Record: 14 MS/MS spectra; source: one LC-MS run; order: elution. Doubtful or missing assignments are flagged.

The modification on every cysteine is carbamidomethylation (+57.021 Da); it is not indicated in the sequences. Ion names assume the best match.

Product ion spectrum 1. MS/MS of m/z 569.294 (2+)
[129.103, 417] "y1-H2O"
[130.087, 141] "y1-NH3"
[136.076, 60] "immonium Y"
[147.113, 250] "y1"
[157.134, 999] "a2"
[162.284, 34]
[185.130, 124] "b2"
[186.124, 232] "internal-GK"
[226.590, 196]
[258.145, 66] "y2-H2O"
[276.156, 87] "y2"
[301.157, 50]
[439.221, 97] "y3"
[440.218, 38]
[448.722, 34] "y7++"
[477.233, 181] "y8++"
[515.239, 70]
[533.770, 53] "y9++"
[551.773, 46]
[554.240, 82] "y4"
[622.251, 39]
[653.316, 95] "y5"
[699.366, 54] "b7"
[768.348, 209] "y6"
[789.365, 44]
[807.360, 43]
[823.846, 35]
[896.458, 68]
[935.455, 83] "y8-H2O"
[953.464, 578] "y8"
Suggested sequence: AIGKDVDYEK
Chance of being right: 99%
Molecular formula: C50H80N12O18
Theoretical neutral mass: 1136.5714 Da
Intensity explained: 85%
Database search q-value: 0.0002

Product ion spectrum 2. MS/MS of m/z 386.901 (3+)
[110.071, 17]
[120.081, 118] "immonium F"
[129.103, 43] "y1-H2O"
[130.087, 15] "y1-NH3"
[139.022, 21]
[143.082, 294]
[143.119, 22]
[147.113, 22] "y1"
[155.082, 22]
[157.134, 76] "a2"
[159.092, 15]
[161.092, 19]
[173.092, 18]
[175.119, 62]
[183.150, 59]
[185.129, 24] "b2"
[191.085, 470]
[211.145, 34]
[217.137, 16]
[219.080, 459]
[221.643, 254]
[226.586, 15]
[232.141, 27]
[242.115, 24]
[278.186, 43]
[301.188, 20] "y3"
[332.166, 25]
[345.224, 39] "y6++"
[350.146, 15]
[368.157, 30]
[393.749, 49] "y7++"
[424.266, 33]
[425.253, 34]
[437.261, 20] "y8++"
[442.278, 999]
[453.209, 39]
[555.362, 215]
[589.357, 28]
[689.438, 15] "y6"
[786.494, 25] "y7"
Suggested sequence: LATSPLKFPGK
Chance of being right: 90%
Molecular formula: C55H91N13O14
Theoretical neutral mass: 1157.6808 Da
Intensity explained: 12%
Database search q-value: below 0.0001

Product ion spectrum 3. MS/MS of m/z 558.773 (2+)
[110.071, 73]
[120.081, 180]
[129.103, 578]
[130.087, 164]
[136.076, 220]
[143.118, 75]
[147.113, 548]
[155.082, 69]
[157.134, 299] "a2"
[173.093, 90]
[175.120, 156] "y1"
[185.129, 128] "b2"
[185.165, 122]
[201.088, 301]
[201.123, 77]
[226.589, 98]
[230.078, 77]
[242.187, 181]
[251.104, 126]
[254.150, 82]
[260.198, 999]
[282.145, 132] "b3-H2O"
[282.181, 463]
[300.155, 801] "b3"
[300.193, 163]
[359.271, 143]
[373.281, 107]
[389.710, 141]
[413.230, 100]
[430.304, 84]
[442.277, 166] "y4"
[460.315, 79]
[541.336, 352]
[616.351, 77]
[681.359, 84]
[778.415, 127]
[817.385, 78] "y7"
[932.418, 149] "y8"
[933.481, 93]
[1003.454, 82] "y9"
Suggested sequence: LADMEDPIGR
Chance of being right: 99%
Molecular formula: C46H77N13O17S
Theoretical neutral mass: 1115.5281 Da
Intensity explained: 25%
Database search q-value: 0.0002

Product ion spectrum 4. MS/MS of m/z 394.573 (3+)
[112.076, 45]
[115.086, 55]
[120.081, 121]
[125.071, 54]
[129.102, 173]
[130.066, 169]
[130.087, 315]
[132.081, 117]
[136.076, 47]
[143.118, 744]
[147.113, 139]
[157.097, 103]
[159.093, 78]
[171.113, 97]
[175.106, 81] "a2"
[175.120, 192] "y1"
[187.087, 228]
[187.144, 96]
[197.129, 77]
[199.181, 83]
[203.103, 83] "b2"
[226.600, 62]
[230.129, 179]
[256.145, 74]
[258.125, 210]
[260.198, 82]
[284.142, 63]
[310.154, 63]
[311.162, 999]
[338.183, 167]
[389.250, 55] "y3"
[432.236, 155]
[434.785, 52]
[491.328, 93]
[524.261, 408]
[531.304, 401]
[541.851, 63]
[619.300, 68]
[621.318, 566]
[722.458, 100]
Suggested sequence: TTLLNHILTR
Chance of being right: 90%
Molecular formula: C52H92N16O15
Theoretical neutral mass: 1180.6928 Da
Intensity explained: 6%
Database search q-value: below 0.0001

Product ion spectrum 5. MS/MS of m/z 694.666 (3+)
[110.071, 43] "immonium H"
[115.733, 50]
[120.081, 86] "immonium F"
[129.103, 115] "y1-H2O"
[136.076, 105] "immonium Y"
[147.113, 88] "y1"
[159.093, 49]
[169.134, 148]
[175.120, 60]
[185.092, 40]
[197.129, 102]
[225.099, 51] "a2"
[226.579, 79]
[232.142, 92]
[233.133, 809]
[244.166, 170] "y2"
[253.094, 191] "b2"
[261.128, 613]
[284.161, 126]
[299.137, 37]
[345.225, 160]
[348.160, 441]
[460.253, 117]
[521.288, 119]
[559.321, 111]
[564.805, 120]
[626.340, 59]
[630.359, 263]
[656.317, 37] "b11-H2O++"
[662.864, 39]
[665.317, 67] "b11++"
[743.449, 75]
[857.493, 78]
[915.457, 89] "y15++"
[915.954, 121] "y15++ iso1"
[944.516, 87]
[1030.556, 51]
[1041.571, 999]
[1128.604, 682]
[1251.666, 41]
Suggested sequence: DHFEARPTDFLVCSYPK
Chance of being right: 90%
Molecular formula: C94H136N24O28S
Theoretical neutral mass: 2080.9677 Da
Intensity explained: 17%
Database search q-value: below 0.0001
Probably co-isolated: M(+15.99)ISPSNIAVDIGR/2 at m/z 694.87, with y1 175.120, y2 232.142, b2 261.128, y3 345.225, b3 348.160, y4 460.253, y5 559.321, y6 630.359, y7 743.449, y9 944.516, y10 1041.571, y11 1128.604

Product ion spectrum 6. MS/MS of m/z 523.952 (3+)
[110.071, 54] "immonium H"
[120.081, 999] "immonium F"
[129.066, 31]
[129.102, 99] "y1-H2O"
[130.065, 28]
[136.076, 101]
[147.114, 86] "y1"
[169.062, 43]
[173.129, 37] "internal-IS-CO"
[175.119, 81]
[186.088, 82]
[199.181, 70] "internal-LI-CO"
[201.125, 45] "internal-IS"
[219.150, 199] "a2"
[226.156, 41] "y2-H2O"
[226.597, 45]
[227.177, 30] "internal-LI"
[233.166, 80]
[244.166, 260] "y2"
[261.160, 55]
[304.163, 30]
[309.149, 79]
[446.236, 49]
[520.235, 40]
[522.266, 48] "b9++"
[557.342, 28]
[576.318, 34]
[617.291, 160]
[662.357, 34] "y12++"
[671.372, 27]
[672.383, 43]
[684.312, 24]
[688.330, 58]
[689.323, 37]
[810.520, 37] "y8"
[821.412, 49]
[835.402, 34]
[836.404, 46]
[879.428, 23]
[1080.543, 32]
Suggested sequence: FVNDFHGLISPVPK
Chance of being right: 90%
Molecular formula: C75H112N18O19
Theoretical neutral mass: 1568.8351 Da
Intensity explained: 60%
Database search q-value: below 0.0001
Source protein: Peroxisomal membrane protein 11E (PEX11E, Q84JW1)
Protein positions: 65-78
Protein's organism: Arabidopsis thaliana

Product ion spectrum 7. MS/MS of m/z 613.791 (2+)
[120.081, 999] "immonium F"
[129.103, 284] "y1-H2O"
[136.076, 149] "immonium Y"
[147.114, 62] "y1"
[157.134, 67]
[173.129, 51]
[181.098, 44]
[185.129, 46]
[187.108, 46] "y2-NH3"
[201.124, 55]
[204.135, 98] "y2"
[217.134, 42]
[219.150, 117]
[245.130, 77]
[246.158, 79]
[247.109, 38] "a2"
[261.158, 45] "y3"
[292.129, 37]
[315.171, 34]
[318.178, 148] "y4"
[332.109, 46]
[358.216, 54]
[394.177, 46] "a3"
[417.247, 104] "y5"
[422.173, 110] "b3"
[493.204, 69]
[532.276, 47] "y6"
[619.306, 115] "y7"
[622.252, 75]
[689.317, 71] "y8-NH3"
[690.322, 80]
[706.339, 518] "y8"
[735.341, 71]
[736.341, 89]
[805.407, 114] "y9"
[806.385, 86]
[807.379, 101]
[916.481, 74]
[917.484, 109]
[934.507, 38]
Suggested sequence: (-17.03)-QYFVSSDVGGGK
Chance of being right: 99%
Molecular formula: C55H79N13O19
Theoretical neutral mass: 1225.5615 Da
Intensity explained: 66%
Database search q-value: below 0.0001

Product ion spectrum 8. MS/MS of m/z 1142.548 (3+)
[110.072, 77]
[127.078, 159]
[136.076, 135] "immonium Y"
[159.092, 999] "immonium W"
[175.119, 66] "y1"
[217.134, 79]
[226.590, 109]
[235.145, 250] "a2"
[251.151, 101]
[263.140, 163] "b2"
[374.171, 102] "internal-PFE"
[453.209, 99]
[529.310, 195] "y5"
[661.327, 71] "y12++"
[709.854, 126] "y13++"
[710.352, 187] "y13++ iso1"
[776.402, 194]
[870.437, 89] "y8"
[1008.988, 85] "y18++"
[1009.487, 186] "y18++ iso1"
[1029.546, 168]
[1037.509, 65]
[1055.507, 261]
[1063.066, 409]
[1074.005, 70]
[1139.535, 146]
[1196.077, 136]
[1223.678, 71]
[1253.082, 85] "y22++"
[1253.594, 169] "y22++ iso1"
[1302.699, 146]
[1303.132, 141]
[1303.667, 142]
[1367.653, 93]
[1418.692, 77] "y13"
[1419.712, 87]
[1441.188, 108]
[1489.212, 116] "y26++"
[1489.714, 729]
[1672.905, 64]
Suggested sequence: YVWPFEVDIMEPSREEPPPQEPEDVGPTR
Chance of being right: 90%
Molecular formula: C154H225N37O50S
Theoretical neutral mass: 3424.5922 Da
Intensity explained: 46%
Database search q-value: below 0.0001

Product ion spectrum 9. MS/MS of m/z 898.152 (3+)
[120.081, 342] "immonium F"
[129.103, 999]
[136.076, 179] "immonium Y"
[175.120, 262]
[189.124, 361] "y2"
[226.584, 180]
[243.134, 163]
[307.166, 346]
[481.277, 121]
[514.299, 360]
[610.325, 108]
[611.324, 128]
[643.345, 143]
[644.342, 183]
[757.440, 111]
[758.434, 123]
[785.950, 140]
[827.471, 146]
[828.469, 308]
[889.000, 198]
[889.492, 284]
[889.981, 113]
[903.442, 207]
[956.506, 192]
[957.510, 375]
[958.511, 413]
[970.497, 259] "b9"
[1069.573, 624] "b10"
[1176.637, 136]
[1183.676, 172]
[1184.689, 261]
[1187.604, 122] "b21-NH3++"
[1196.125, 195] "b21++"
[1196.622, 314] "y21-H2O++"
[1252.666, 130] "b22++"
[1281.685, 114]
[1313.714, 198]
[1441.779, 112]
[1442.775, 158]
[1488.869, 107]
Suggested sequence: KGPAPYNLEVPTYSFLEENKLLIG
Chance of being right: 60%
Runners-up: other, probability 40%

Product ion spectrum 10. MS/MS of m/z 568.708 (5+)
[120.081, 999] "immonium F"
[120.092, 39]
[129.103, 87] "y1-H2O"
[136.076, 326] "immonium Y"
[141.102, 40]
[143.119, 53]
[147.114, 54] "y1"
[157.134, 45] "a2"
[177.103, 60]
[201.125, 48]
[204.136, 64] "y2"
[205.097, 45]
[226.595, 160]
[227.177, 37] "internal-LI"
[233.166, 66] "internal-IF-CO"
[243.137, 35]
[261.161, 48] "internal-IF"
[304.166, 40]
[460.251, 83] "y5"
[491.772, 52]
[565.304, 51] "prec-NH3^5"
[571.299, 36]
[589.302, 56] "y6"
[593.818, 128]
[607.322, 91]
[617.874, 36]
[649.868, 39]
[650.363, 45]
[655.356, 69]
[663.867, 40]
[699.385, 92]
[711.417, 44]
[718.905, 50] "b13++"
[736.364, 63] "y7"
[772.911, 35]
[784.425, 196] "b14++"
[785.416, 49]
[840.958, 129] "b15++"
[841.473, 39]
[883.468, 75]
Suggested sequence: LAEIKHSRLAM(+15.99)VAMLIFYFEAGQGK
Chance of being right: 85%
Runners-up: other, probability 15%
Molecular formula: C130H207N33O34S2
Theoretical neutral mass: 2838.4925 Da
Intensity explained: 63%
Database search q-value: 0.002

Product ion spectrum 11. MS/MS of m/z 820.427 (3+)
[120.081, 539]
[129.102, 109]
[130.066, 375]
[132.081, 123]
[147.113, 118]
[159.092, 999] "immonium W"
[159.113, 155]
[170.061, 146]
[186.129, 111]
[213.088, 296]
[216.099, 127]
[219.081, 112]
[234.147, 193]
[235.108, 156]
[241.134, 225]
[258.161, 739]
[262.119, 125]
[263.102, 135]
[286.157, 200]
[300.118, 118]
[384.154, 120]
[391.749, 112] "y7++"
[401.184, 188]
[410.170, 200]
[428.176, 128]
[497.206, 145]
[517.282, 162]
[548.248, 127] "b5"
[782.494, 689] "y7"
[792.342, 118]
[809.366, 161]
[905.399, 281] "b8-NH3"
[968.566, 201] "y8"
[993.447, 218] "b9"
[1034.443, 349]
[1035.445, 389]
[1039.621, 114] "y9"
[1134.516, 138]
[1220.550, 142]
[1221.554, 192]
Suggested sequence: (-17.03)-QIEGHTICALGDAAAWPVQGLIR
Chance of being right: 60%
Runners-up: other, probability 40%

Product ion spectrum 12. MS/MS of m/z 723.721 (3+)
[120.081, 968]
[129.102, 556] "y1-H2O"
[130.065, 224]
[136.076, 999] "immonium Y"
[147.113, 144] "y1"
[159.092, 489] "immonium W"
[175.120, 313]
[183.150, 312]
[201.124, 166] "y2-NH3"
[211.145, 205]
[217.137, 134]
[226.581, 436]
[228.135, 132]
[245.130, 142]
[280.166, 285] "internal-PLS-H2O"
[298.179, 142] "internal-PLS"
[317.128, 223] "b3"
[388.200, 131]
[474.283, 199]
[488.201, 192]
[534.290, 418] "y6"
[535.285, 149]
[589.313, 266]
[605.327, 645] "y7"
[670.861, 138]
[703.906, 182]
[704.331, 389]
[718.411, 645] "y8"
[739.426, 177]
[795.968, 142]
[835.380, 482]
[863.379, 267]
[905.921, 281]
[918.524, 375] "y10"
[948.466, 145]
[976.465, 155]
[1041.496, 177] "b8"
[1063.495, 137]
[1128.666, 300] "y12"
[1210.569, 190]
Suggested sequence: MANVYLWYPLSIIAGGTTAK
Chance of being right: 90%
Molecular formula: C102H157N23O27S
Theoretical neutral mass: 2168.1340 Da
Intensity explained: 46%
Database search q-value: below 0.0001
Source protein: Protein HHL1, chloroplastic (HHL1, Q8LDL0)
Protein positions: 89-108
Protein's organism: Arabidopsis thaliana

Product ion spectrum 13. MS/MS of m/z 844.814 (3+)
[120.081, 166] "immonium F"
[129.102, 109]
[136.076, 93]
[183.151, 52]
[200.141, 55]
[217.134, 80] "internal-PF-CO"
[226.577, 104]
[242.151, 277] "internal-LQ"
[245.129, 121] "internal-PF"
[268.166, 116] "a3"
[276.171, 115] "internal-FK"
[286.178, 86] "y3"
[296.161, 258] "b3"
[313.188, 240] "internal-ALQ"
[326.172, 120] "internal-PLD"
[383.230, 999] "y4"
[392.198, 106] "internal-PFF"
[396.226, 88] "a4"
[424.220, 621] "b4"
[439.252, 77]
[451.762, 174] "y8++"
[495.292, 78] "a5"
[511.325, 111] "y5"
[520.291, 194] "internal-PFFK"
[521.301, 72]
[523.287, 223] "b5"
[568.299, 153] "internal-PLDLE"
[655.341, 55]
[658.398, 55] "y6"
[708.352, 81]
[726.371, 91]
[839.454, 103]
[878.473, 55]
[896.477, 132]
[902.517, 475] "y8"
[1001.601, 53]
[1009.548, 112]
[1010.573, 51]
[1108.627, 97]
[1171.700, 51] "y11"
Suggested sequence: (-17.03)-QALQVPLDLESALGLVPFFKPPGL
Chance of being right: 90%
Molecular formula: C122H190N26O32
Theoretical neutral mass: 2531.4039 Da
Intensity explained: 78%
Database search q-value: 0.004

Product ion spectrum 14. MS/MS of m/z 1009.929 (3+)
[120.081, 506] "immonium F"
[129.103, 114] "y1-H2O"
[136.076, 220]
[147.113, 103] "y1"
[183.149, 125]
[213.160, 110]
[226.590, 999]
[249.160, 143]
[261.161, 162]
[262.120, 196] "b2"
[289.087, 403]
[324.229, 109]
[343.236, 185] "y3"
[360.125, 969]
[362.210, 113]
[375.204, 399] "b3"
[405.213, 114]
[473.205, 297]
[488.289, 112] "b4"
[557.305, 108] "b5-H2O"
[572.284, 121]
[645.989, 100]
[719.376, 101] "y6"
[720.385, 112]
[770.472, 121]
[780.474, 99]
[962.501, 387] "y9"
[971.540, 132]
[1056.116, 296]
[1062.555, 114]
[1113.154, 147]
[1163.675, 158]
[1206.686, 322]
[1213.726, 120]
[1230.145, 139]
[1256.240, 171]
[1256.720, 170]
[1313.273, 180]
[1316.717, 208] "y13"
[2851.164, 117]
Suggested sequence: NFLLSIASGGLVLTVIIGVVVGVSNFDPVK
Chance of being right: 90%
Molecular formula: C142H235N33O39
Theoretical neutral mass: 3026.7420 Da
Intensity explained: 27%
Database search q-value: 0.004

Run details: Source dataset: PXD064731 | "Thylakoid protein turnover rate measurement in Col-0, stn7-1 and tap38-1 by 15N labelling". The biological source of the sample is Arabidopsis thaliana. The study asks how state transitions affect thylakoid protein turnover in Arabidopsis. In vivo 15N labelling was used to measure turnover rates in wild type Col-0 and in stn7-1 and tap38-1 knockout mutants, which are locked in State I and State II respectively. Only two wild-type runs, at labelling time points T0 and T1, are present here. Conditions of this sample: strain: Col-0; genotype: wild type; treatment: 15N metabolic labelling. The protein sample was treated with trypsin for digestion. The fragmentation method was HCD, and the measurements were made on Orbitrap Exploris 240.